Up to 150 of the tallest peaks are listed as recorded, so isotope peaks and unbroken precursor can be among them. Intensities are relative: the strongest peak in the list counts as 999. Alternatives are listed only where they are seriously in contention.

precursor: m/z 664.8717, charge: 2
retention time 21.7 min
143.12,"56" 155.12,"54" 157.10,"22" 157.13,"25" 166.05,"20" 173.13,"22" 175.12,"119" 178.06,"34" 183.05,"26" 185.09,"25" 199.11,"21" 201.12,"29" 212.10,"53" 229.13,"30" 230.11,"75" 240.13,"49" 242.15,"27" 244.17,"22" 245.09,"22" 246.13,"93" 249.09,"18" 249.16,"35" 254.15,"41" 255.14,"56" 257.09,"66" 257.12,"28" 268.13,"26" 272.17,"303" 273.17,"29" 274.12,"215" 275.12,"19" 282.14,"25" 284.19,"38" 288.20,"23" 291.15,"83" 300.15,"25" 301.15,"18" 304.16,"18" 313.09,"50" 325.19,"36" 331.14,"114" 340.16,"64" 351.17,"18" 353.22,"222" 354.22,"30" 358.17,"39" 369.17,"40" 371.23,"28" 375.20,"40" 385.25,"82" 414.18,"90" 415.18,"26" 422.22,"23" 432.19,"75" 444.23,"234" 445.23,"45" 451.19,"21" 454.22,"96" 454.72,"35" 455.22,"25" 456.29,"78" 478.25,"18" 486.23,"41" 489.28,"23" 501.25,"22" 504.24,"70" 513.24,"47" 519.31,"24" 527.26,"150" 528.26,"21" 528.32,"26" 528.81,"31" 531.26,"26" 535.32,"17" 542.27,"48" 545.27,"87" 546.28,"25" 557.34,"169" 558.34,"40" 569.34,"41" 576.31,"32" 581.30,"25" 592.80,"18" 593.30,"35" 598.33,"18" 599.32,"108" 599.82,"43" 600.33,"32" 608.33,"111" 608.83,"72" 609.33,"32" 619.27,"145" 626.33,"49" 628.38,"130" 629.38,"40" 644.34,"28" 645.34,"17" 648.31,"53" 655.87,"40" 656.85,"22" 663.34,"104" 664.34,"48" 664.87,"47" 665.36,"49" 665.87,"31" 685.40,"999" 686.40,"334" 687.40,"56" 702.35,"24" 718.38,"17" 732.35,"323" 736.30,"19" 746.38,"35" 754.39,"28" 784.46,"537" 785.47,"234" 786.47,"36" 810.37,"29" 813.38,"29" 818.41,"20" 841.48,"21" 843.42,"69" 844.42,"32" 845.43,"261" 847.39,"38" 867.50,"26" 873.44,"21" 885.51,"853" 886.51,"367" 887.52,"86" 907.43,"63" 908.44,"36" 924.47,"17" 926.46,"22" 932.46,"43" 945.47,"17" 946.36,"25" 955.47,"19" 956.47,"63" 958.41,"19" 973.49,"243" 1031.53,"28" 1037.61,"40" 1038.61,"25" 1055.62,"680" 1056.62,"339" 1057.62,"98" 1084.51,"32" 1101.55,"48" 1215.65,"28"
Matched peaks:
* 143.12 = Imm-K(ac)
* 157.10 = VG internal
* 173.13 = TV-CO internal
* 175.12 = y1
* 201.12 = TV internal
* 212.10 = GAT-H2O internal
* 230.11 = GAT internal
* 246.13 = a2
* 255.14 = y2-NH3
* 272.17 = y2
* 273.17 = y2 M+1
* 274.12 = b2
* 275.12 = b2 M+1
* 301.15 = GATA internal
* 331.14 = C[Carbamidomethyl]K[Acetyl] internal
* 353.22 = K[Acetyl]TV-H2O internal
* 354.22 = K[Acetyl]TV-H2O internal M+1
* 371.23 = K[Acetyl]TV internal
* 385.25 = y3
* 414.18 = C[Carbamidomethyl]K[Acetyl]T-H2O internal
* 415.18 = C[Carbamidomethyl]K[Acetyl]T-H2O internal M+1
* 432.19 = C[Carbamidomethyl]K[Acetyl]T internal
* 444.23 = b3
* 445.23 = b3 M+1
* 456.29 = y4
* 519.31 = y10-H2O++
* 527.26 = b4-H2O
* 528.32 = y10++
* 528.81 = y10++ M+1
* 531.26 = C[Carbamidomethyl]K[Acetyl]TV internal
* 545.27 = b4
* 546.28 = b4 M+1
* 557.34 = y5
* 558.34 = y5 M+1
* 599.32 = y11-H2O++
* 599.82 = y11-H2O++ M+1
* 600.33 = y11-H2O++ M+2
* 608.33 = y11++
* 608.83 = y11++ M+1
* 609.33 = y11++ M+2
* 626.33 = b5-H2O
* 628.38 = y6
* 629.38 = y6 M+1
* 644.34 = b5
* 645.34 = b5 M+1
* 655.87 = precursor-H2O++
* 664.87 = precursor++
* 685.40 = y7
* 686.40 = y7 M+1
* 687.40 = y7 M+2
* 754.39 = b7-H2O
* 784.46 = y8
* 785.47 = y8 M+1
* 786.47 = y8 M+2
* 867.50 = y9-H2O
* 885.51 = y9
* 886.51 = y9 M+1
* 887.52 = y9 M+2
* 1037.61 = y10-H2O
* 1038.61 = y10-H2O M+1
* 1055.62 = y10
* 1056.62 = y10 M+1
* 1057.62 = y10 M+2
* 1215.65 = y11
Possible sequences: {"LC[Carbamidomethyl]K[Acetyl]TVGATALPR": "99%"}
Modifications: carbamidomethylation on C2 and acetylation on K3; Share of listed intensity explained: 68%; Protein: T-complex protein 1 subunit theta (CCT8, P50990); Species: Homo sapiens; Neutral mass: 1327.729 Da; Order not shown by the fragments: none

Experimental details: The sample was taken from Homo sapiens. Recorded for this sample: run type: fraction series; strain: Jurkat; material: cell lysate; extract: ubiquitinated peptides (COFRADIC enrichment); method: Q Exactive. Enzyme: trypsin. Fragmentation | HCD.